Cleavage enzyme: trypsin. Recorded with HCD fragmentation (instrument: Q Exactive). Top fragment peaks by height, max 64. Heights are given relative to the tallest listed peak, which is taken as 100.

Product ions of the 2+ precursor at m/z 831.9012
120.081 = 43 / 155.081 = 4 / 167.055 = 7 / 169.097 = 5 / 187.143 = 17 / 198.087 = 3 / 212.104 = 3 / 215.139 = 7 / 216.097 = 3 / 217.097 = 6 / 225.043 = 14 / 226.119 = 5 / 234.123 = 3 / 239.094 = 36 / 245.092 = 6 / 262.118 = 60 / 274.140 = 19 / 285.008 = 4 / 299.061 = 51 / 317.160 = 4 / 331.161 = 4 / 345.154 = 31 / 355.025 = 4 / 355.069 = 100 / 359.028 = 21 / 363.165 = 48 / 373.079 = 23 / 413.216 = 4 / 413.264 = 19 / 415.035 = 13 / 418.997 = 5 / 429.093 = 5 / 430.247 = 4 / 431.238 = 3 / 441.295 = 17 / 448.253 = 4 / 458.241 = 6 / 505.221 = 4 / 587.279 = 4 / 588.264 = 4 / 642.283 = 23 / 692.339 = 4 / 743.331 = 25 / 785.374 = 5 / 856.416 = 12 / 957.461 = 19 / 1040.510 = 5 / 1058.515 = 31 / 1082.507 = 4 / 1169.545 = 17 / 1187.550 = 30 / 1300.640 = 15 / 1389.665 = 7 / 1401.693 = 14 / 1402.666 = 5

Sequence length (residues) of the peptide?
The peptide has 16 residues.

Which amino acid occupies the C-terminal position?
The residue is serine (S).

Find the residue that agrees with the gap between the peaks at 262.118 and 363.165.
Observed difference: 101.047. Matching residue: threonine (T). Residue mass: 101.048.

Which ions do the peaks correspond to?
120.081 imm. F | 155.081 int(GP) | 169.097 int(PA) | 187.143 int(TL-CO) | 198.087 int(NT-H2O) | 215.139 int(TL) | 216.097 int(NT) | 226.119 int(GPA) | 234.123 a2+ | 245.092 b2-NH3+ | 262.118 b2+ | 274.140 y3+ | 331.161 y4+ | 345.154 b3-H2O+ | 363.165 b3+ | 458.241 b4-H2O+ | 505.221 y6+ | 587.279 b5-H2O+ | 588.264 b5-NH3+ | 642.283 y7+ | 692.339 y14-H2O++ | 743.331 y8+ | 856.416 y9+ | 957.461 y10+ | 1040.510 y11-H2O+ | 1058.515 y11+ | 1169.545 y12-H2O+ | 1187.550 y12+ | 1300.640 y13+ | 1389.665 b13+ | 1401.693 y14+

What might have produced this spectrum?
FNTLETTLTHSSGPAS
Match confidence: 99%

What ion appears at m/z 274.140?
The identity of the m/z 274.140 peak is y3+: the last 3 residues (PAS), charge 1+.

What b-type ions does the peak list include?
b2, b3 and b13.

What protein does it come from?
12S seed storage protein CRA1 (CRA1, P15455), residues 448 to 463 (shared; other genes: 5).